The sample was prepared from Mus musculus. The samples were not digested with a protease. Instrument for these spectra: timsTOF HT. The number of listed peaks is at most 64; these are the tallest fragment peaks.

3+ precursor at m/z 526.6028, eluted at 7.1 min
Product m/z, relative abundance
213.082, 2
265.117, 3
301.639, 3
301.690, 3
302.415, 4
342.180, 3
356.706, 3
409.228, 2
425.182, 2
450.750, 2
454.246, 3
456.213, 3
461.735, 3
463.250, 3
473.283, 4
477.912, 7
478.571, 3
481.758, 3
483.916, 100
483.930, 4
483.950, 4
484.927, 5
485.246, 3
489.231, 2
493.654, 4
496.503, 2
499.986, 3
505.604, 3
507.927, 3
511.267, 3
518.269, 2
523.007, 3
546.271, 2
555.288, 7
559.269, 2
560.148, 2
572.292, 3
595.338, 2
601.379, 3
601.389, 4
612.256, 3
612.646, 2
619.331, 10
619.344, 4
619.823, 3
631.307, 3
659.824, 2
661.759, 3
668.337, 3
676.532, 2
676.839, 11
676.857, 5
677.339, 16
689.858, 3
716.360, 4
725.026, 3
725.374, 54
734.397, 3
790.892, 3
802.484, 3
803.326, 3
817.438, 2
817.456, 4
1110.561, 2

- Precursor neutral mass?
  Using (m/z − 1.00728) × 3, the mass is 1576.787 Da.

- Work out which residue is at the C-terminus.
  Glycine, G.

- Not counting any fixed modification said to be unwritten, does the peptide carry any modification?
  No modifications to list.

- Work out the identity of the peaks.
  - 473.283: y(4)
- 601.379: y(5) +K
- 817.456: y(7) +SE
- 409.228: y(7)^2+
- 555.288: y(9)^2+ +YE
- 619.331: y(10)^2+ +K
- 676.839: y(11)^2+ +D
- 725.374: y(12)^2+ +P
- 483.916: y(12)^3+
- 356.706: y(6)-18^2+
- 546.271: y(9)-18^2+
- 668.337: y(11)-17^2+
- 716.360: y(12)-18^2+
- 677.339: y(11)^2+ M+1

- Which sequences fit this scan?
  1) GAPDKYESEKQRLG - firm